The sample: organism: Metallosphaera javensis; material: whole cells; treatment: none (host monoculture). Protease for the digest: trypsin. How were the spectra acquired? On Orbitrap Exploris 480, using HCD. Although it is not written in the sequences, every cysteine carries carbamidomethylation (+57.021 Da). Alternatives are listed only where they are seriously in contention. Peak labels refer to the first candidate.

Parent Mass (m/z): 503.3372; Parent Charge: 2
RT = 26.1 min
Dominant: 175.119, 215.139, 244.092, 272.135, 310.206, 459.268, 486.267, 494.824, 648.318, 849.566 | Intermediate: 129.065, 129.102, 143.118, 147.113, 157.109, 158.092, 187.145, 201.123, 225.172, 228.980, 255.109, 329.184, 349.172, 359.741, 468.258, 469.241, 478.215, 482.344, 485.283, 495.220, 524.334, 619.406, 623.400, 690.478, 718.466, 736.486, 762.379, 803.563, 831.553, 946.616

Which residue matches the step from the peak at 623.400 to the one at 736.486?
The peaks are 113.086 apart, matching leucine or isoleucine (L/I) with residue mass 113.084.

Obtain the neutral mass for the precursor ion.
Using (m/z − 1.00728) × 2, the mass is 1004.660 Da.

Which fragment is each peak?
ion	m/z
y1	175.119
y4	524.334
y5	623.400
y6	736.486
y7	849.566
b4	482.344
b5	619.406
b5^2+	310.206
b6	718.466
b6^2+	359.741
b7	831.553
y1-H2O	157.109
y1-NH3	158.092
a6	690.478
a7	803.563
precursor-NH3^2+	494.824

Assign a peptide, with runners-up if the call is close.
1) RLLVHVLR (confidence 99%)

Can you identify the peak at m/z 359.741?
The peak at m/z 359.741 belongs to b6^2+, i.e. the first 6 residues (RLLVHV), charge 2+.

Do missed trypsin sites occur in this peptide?
After R1; 1 in total.